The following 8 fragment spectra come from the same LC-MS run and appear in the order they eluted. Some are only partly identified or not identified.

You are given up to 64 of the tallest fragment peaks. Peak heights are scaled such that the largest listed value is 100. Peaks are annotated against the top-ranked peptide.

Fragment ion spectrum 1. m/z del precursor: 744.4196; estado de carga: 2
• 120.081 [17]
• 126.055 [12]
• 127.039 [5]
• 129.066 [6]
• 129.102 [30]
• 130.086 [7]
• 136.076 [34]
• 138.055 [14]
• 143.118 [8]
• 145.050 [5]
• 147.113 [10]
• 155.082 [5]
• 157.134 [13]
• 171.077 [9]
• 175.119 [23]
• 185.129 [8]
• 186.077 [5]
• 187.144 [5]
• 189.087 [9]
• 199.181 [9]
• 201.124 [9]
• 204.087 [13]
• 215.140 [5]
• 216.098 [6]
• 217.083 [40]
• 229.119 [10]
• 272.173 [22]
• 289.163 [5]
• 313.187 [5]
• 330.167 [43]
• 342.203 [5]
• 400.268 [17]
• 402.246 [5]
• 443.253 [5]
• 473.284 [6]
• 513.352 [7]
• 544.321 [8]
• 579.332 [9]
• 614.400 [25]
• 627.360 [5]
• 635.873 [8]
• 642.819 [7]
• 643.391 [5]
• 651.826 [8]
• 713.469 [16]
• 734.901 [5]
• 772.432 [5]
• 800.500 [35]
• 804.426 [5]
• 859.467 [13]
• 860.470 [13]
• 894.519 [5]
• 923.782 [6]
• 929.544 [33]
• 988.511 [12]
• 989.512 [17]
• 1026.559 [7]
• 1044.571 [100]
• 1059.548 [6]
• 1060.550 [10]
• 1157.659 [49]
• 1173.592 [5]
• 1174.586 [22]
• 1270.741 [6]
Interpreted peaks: 175.119 [y1 +R], 272.173 [y2 +P], 400.268 [y3 +K], 513.352 [y4 +I], 614.400 [y5 +T], 713.469 [y6 +V], 800.500 [y7 +S], 929.544 [y8 +E], 1044.571 [y9 +D], 1157.659 [y10 +I], 579.332 [y10++], 1270.741 [y11 +I], 635.873 [y11++], 217.083 [b2 +TD], 330.167 [b3 +I], 443.253 [b4 +I], 1026.559 [y9-H2O], 627.360 [y11-NH3++], 189.087 [a2], 734.901 [prec-H2O++], 187.144 [internal TI-CO], 201.124 [internal VT], 215.140 [internal TI], 229.119 [internal DI], 342.203 [internal DII]
Rank 1: TDIIDESVTIKPR as its M+1 isotope, secure

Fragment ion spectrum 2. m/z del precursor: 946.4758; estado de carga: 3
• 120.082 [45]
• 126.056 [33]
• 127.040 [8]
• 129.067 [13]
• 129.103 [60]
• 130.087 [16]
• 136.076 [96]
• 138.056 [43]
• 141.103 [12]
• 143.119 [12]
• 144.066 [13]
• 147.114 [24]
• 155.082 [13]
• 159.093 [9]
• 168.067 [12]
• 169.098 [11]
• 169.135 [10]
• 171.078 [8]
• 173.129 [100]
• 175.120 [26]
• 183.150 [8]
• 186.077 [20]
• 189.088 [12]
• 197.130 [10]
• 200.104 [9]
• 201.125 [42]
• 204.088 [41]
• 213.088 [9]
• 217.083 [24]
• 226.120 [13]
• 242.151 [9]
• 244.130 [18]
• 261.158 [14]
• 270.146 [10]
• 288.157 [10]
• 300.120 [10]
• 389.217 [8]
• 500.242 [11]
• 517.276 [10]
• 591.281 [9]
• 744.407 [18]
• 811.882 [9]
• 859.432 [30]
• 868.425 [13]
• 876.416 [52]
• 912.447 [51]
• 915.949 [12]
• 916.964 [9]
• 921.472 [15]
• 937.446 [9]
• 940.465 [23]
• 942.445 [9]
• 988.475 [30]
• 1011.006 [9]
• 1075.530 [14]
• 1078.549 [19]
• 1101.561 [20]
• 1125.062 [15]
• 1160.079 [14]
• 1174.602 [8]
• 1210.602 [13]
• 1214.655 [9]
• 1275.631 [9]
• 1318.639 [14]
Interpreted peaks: 147.114 [y1 +K], 261.158 [y2 +N], 389.217 [y3 +Q], 517.276 [y4 +Q], 744.407 [y6 +NI], 859.432 [y7 +N[Deamidated]], 988.475 [y8 +E], 1101.561 [y9 +I], 1214.655 [y10 +I], 921.472 [y15++], 1078.549 [y18++ +SNI], 1160.079 [y19++ +Y], 1210.602 [y20++ +T], 1318.639 [y22++ +SE], 201.125 [b2 +SL], 288.157 [b3 +S], 811.882 [b14++], 868.425 [b15++ +I], 129.103 [y1-H2O], 130.087 [y1-NH3], 244.130 [y2-NH3], 270.146 [b3-H2O], 500.242 [b5-H2O], 173.129 [a2], 940.465 [prec-NH3+++], 189.088 [internal SE-CO], 200.104 [internal AQ], 217.083 [internal SE], 242.151 [internal QI], 136.076 [immonium Y]
Rank 1: SLSETYSNIAQHYQIIEN[Deamidated]NIQQNK as its M+1 isotope, probable

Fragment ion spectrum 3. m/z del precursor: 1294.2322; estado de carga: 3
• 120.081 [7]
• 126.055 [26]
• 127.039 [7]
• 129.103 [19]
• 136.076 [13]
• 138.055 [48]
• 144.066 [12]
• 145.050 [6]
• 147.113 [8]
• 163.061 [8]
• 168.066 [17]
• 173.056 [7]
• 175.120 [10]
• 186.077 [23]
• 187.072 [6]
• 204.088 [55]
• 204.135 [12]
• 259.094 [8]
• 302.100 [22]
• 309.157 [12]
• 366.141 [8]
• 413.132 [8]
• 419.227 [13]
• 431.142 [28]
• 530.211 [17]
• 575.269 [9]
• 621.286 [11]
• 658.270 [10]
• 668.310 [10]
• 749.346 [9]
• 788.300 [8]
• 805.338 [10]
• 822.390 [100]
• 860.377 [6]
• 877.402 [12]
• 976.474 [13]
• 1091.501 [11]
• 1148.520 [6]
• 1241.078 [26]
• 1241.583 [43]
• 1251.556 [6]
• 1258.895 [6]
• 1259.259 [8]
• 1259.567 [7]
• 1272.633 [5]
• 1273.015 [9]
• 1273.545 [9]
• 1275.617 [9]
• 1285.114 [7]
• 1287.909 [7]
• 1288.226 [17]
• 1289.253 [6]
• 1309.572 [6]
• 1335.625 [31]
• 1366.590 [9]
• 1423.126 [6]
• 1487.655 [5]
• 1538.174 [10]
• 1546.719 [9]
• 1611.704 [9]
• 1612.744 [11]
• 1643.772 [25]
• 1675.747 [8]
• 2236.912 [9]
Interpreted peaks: 147.113 [y1 +K], 204.135 [y2 +G], 419.227 [y4 +SQ], 621.286 [y6 +SD], 749.346 [y7 +Q], 877.402 [y8 +Q], 976.474 [y9 +V], 1091.501 [y10 +D], 1335.625 [y12 +PF], 668.310 [y12++], 1546.719 [y14 +PN], 1643.772 [y15 +P], 822.390 [y15++], 1251.556 [y23++], 1366.590 [y25++ +DD], 1423.126 [y26++ +I], 1487.655 [y27++ +E], 1538.174 [y28++ +T], 1611.704 [y29++ +F], 1675.747 [y30++ +Q], 173.056 [b2 +DG], 302.100 [b3 +E], 431.142 [b4 +E], 530.211 [b5 +V], 658.270 [b6 +Q], 805.338 [b7 +F], 1148.520 [b10 +TEI], 2236.912 [b20], 129.103 [y1-H2O], 860.377 [y8-NH3], 413.132 [b4-H2O], 1288.226 [prec-NH3+++], 187.072 [internal GE], 259.094 [internal EE], 309.157 [internal PPN], 120.081 [immonium F]
Rank 1: DGEEVQFTEIDDADDKGDEQPPNPFDVQQSDSQGK as its M+1 isotope, secure

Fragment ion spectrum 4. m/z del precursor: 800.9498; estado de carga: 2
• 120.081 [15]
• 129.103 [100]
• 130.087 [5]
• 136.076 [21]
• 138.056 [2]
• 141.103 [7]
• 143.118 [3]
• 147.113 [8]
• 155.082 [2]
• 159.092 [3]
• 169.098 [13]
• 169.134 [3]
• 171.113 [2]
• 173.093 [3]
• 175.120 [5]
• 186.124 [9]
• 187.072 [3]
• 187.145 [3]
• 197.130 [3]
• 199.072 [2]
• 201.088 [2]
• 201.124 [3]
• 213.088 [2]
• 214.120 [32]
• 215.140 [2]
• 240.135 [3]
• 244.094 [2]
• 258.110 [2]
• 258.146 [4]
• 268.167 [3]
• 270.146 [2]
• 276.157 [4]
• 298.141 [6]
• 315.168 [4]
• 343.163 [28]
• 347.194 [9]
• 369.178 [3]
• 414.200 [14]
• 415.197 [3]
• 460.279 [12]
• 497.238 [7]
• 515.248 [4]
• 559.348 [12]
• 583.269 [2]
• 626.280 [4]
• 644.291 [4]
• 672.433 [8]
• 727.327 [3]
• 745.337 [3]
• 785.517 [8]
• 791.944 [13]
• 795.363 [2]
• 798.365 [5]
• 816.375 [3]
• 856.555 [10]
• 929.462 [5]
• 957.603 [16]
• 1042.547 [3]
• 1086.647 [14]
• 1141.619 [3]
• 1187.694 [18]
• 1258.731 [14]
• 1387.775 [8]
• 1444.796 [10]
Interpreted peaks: 147.113 [y1 +K], 276.157 [y2 +E], 347.194 [y3 +A], 460.279 [y4 +L], 559.348 [y5 +V], 672.433 [y6 +I], 785.517 [y7 +L], 856.555 [y8 +A], 957.603 [y9 +T], 1086.647 [y10 +E], 1187.694 [y11 +T], 1258.731 [y12 +A], 1387.775 [y13 +E], 1444.796 [y14 +G], 214.120 [b2 +[Carbamidomethyl]-VG], 343.163 [b3 +E], 414.200 [b4 +A], 515.248 [b5 +T], 644.291 [b6 +E], 745.337 [b7 +T], 816.375 [b8 +A], 929.462 [b9 +L], 1042.547 [b10 +I], 1141.619 [b11 +V], 130.087 [y1-NH3], 258.146 [y2-H2O], 497.238 [b5-H2O], 626.280 [b6-H2O], 727.327 [b7-H2O], 798.365 [b8-H2O], 129.103 [a1], 186.124 [a2], 315.168 [a3], 791.944 [prec-H2O++], 155.082 [internal AT-H2O], 173.093 [internal AT], 187.072 [internal GE], 201.088 [internal EA], 258.110 [internal GEA]
Rank 1: [Carbamidomethyl]-VGEATETALIVLAEK, probable

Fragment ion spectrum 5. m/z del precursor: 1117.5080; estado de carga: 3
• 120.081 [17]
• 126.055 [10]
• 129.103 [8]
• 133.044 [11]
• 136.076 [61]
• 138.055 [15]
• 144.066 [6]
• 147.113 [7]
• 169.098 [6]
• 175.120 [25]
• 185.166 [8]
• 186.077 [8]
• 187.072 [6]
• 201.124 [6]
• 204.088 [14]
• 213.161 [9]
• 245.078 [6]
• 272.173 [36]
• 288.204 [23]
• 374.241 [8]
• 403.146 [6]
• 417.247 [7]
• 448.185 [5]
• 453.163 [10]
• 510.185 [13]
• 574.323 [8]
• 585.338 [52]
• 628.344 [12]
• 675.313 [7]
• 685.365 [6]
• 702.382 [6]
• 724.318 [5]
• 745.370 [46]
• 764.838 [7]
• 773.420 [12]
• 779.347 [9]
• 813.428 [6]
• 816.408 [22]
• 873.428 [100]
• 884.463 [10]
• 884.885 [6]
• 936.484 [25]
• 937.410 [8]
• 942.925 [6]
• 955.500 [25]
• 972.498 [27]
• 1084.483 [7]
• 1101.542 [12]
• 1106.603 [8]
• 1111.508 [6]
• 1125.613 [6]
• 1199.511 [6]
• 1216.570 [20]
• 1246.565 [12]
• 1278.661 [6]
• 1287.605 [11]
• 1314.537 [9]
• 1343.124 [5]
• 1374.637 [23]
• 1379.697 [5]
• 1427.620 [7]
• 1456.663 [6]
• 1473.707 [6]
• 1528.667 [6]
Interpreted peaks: 175.120 [y1 +R], 288.204 [y2 +L], 417.247 [y3 +E], 585.338 [y5 +PA], 745.370 [y6 +C[Carbamidomethyl]], 816.408 [y7 +A], 873.428 [y8 +G], 972.498 [y9 +V], 1101.542 [y10 +E], 1216.570 [y11 +D], 1287.605 [y12 +A], 1374.637 [y13 +S], 1473.707 [y14 +V], 213.161 [b2 +VL], 779.347 [b7], 937.410 [b9 +SA], 1084.483 [b10 +F], 1199.511 [b11 +D], 1314.537 [b12 +D], 1427.620 [b13 +L], 1528.667 [b14 +T], 185.166 [a2], 169.098 [internal PA], 187.072 [internal GE], 245.078 [internal DE], 403.146 [internal SADE], 448.185 [internal STC[Carbamidomethyl]V], 120.081 [immonium F], 133.044 [immonium C(cam)], 136.076 [immonium Y]
Rank 1: VLYC[Carbamidomethyl]GGESAFDDLTSTC[Carbamidomethyl]VSADEVGAC[Carbamidomethyl]PAELR as its M+1 isotope, secure

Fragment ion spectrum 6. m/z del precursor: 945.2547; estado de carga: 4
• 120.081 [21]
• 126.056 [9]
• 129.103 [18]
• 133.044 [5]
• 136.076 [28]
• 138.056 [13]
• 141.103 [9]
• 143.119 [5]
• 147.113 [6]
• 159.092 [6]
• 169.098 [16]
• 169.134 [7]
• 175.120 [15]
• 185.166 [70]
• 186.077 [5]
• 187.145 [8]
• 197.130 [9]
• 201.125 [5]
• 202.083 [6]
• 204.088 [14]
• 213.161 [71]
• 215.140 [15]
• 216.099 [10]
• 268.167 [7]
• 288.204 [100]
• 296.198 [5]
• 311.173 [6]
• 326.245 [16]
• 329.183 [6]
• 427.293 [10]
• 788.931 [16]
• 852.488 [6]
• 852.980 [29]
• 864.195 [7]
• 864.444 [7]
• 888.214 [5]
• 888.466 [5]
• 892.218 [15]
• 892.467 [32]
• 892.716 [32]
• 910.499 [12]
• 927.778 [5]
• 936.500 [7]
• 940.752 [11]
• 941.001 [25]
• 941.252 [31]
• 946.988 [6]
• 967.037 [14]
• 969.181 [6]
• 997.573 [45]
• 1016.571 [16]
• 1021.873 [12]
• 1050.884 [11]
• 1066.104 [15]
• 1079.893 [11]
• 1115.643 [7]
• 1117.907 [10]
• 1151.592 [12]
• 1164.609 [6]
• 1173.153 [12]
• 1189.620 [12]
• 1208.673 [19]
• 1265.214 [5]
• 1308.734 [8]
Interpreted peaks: 175.120 [y1 +R], 288.204 [y2 +I], 997.573 [y9], 788.931 [y14++], 852.980 [y15++ +K], 910.499 [y16++ +D], 967.037 [y17++ +L], 1016.571 [y18++ +V], 1066.104 [y19++ +V], 1115.643 [y20++ +V], 1173.153 [y21++ +D], 1208.673 [y22++ +A], 1265.214 [y23++ +I], 1308.734 [y24++ +S], 969.181 [y26+++ +C[Carbamidomethyl]E], 1021.873 [y28+++ +GT], 1050.884 [y29+++ +S], 1079.893 [y30+++ +S], 1117.907 [y31+++ +N], 1151.592 [y32+++ +T], 892.218 [y33++++ +L], 213.161 [b2 +LV], 326.245 [b3 +L], 427.293 [b4 +T], 185.166 [a2], 940.752 [prec-H2O++++], 941.001 [prec-NH3++++], 187.145 [internal LT-CO], 197.130 [internal LT-H2O], 201.125 [internal SI], 202.083 [internal NS], 215.140 [internal LT], 216.099 [internal TN], 268.167 [internal GPI], 311.173 [internal LTN-H2O], 329.183 [internal LTN], 133.044 [immonium C(cam)], 892.467 [y33++++ isotope], 892.716 [y33++++ 2nd isotope], 941.252 [prec-NH3++++ isotope]
Rank 1: LVLTNSSGTC[Carbamidomethyl]ESIADVVVLDKPNRPN[Deamidated]GPIEVVDIR, probable; or LVLTNSSGTC[Carbamidomethyl]ESIADVVVLDKPN[Deamidated]RPNGPIEVVDIR, outside chance
The peaks do not settle the modification site.

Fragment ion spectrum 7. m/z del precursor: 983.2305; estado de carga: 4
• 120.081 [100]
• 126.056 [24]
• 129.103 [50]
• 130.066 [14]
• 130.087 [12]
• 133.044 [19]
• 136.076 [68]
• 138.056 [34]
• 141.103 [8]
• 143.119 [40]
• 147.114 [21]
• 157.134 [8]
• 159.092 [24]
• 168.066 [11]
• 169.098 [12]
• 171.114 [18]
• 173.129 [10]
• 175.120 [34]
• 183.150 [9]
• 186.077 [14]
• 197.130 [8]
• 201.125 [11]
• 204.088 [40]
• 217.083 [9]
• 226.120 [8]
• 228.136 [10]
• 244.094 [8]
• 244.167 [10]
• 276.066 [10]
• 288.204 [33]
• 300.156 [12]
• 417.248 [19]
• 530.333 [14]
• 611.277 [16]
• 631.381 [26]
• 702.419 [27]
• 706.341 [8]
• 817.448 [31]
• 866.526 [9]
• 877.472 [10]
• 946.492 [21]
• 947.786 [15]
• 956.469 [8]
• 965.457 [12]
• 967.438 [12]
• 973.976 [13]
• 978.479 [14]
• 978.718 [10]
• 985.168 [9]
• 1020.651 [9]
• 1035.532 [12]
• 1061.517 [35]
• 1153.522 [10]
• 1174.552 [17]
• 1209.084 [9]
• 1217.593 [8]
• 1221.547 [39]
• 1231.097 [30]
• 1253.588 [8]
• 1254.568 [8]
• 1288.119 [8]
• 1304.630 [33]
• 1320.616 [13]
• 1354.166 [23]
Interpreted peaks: 175.120 [y1 +R], 288.204 [y2 +L], 417.248 [y3 +E], 530.333 [y4 +L], 631.381 [y5 +T], 702.419 [y6 +A], 817.448 [y7 +D], 946.492 [y8 +E], 1061.517 [y9 +D], 1221.547 [y10 +C[Carbamidomethyl]], 611.277 [y10++], 1320.616 [y11 +V], 1209.084 [y20++], 1288.119 [y22++ +SA], 171.114 [b2 +AV], 300.156 [b3 +E], 967.438 [b9], 1153.522 [b10 +W], 1254.568 [b11 +T], 1174.552 [b21++], 1231.097 [b22++ +L], 1304.630 [b23++ +F], 1354.166 [b24++ +V], 143.119 [a2], 173.129 [internal TV-CO], 201.125 [internal TV], 226.120 [internal PQ], 276.066 [internal C[Carbamidomethyl]D], 120.081 [immonium F], 133.044 [immonium C(cam)], 159.092 [immonium W]
Rank 1: AVEEGVNHMWTVSAFQQHPQALFVC[Carbamidomethyl]DEDATLELR as its M+2 isotope, secure

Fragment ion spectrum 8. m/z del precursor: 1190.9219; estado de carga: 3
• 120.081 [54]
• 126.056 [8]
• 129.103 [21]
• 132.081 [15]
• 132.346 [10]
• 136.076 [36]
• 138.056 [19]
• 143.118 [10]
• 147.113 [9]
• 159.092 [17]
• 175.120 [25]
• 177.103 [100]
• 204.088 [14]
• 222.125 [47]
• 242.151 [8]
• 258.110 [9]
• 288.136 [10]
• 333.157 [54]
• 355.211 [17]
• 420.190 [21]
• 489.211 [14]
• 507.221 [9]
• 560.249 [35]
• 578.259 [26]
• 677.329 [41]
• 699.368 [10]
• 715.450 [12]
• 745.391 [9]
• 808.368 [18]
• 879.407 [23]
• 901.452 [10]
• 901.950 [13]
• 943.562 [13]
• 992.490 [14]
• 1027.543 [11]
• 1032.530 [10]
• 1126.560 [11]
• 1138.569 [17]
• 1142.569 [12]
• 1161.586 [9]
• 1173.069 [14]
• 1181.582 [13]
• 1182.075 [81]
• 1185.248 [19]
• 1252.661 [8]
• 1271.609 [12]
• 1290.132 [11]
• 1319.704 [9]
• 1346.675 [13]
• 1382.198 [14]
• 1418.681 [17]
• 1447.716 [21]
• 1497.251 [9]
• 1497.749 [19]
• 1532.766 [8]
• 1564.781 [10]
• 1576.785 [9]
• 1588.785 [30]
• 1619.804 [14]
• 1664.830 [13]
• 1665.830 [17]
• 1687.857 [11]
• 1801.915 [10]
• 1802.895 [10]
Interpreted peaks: 147.113 [y1 +K], 355.211 [y3 +HA], 699.368 [y6 +C[Carbamidomethyl]AI], 1027.543 [y9 +TNL], 1142.569 [y10 +D], 1271.609 [y11 +E], 1418.681 [y12 +F], 1588.785 [y14 +GL], 1687.857 [y15 +V], 1161.586 [y21++], 1290.132 [y23++ +QE], 1346.675 [y24++ +L], 1382.198 [y25++ +A], 1447.716 [y26++ +M], 1497.251 [y27++ +V], 1532.766 [y28++ +A], 1619.804 [y30++ +SS], 333.157 [b2 +[Carbamidomethyl]-FQ], 420.190 [b3 +S], 507.221 [b4 +S], 578.259 [b5 +A], 677.329 [b6 +V], 808.368 [b7 +M], 879.407 [b8 +A], 992.490 [b9 +L], 129.103 [y1-H2O], 489.211 [b4-H2O], 560.249 [b5-H2O], 177.103 [a1], 1185.248 [prec-NH3+++], 242.151 [internal LQ], 258.110 [internal QE], 120.081 [immonium F], 136.076 [immonium Y], 1497.749 [y27++ isotope]
Rank 1: [Carbamidomethyl]-FQSSAVMALQEASEAYLVGLFEDTNLC[Carbamidomethyl]AIHAK, favoured

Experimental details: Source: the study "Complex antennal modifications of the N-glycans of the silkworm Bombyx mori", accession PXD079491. This sample is of Bombyx mori origin. The study characterises the N-glycome and N-glycoproteome of the silkworm Bombyx mori larvae and pupae, including virus-susceptible and virus-resistant strains, and finds glucuronylated and phosphorylcholine-modified glycans. The deposited run is a HILIC-enriched tryptic glycopeptide sample used to identify which proteins carry these glycans. Recorded for this sample: extract: HILIC glycopeptide enrichment, trypsin in-solution digest. The proteins underwent trypsin digestion. The instrument in this experiment was Q Exactive HF; ions were fragmented by HCD.